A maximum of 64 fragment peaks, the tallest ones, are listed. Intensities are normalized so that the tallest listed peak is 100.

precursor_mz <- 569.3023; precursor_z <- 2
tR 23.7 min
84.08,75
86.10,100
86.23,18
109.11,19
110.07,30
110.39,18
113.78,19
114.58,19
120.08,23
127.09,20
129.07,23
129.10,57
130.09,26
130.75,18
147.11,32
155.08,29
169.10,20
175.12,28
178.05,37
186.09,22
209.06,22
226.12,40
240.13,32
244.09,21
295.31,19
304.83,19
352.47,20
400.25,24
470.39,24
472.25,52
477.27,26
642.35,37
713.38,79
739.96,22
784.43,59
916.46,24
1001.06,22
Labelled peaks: y1 +R at 175.12, y4 +PAE at 472.25, y6 +AV at 642.35, y7 +A at 713.38, y8 +A at 784.43, b2 +GA at 129.07, b3 +G at 186.09, int AGP at 226.12, int PAA at 240.13
Possible peptides:
* GAGPAAAAVPAER (99%)
Modifications: none
Formula: C48H80N16O16
Explained intensity: 32%
Cleavages seen: 7 of 12
Protein match: KOW domain-containing protein (NITMOv2_3301, A0A0K2GFR2)
Residues: 298-310
Neutral mass: 1136.590 Da

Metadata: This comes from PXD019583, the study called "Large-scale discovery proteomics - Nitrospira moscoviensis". The sample analysed here came from Nitrospira moscoviensis. Enzyme used for proteolysis: trypsin. Data were collected on Q Exactive.